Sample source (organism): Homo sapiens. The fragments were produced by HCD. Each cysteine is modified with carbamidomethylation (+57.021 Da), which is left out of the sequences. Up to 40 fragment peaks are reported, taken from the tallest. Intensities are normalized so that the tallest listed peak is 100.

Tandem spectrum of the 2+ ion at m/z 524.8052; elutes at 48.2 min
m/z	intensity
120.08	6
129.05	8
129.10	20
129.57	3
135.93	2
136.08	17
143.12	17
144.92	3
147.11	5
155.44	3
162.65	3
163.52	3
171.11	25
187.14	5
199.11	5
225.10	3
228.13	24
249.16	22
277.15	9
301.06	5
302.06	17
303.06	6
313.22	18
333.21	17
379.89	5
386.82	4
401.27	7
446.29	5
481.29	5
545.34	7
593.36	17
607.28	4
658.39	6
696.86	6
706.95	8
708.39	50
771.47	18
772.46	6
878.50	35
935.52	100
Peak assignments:
120.08: imm F
129.10: y1-H2O
143.12: a2
147.11: y1
171.11: b2
228.13: b3
333.21: y3
446.29: y4
593.36: y5
708.39: y6
878.50: y8
935.52: y9
Proposed sequence: LGGLDFLSVK
Confidence: confident
PTMs: none
Monoisotopic mass: 1047.5964 Da
Precursor error: -0.6 ppm
Intensity explained: 60%
Backbone bonds with an ion: 8 of 9
Source protein: T-cell surface glycoprotein CD1b (CD1B, P29016)
Taxon: Homo sapiens
Stretches of unproven order: S8-V9